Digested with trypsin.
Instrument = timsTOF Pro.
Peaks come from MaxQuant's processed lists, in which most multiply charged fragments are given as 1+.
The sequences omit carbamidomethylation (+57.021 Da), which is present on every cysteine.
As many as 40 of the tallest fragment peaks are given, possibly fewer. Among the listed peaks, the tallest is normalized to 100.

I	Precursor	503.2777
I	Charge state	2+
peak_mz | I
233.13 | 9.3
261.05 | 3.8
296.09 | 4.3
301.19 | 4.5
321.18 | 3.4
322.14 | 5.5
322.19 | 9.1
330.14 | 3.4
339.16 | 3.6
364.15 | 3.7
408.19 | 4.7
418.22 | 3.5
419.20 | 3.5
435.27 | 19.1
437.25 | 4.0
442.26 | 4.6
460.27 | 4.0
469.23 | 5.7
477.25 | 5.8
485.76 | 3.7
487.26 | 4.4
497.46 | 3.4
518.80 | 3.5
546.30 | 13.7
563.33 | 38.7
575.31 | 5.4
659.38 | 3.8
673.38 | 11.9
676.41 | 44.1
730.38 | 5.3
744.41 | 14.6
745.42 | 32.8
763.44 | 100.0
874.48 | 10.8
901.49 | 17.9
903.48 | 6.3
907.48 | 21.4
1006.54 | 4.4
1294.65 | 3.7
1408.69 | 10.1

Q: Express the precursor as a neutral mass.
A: 1004.541 Da, from (m/z − 1.00728) × 2.

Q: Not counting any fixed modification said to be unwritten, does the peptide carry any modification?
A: None.

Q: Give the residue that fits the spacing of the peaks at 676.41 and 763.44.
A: Between the peaks lies a gap of 87.03, matching serine (S), for which the residue mass is 87.03.

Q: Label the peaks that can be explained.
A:
763.44,y6
676.41,y5
563.33,y4
435.27,y3
546.30,y4-17
874.48,y7-17
322.19,y2
442.26,int(SLQL)
437.25,y7-18^2
659.38,y5-17
330.14,b3

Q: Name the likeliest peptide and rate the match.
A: NQSLQLFR
Confidence: 0.99